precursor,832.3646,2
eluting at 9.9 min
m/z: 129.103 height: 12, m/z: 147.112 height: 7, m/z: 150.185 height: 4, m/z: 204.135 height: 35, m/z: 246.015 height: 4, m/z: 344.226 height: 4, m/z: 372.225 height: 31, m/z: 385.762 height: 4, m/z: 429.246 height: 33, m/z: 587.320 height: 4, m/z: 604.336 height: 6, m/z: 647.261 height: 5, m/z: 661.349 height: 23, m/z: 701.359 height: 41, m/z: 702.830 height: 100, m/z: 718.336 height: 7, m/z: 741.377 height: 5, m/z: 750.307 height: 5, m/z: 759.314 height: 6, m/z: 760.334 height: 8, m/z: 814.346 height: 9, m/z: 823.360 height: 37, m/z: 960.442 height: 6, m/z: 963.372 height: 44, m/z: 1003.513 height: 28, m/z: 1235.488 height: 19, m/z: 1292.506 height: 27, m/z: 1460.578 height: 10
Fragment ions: 129.103 is y1-H2O; 147.112 is y1; 204.135 is y2; 372.225 is y4; 429.246 is y5; 587.320 is y7; 701.359 is y9; 702.830 is y17++; 750.307 is b19-H2O++; 759.314 is b19++; 760.334 is y18++; 823.360 is parent-H2O++; 960.442 is y12; 963.372 is b11; 1235.488 is b15; 1292.506 is b16; 1460.578 is b18
Best hit: SGDGGSSRSGDGGSAGPAGK, 90%
PTMs: none | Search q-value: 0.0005 | Neutral mass: 1662.715 Da | Order taken from the database: S1-G2, G4-R8, S9-D11, S14-A15, P17-A18

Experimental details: Biological source: Mus musculus. Experimental condition: material: primary hepatocytes; genotype: liver-specific Cluh knockout. The protease here was trypsin. Instrument: Q Exactive, HCD.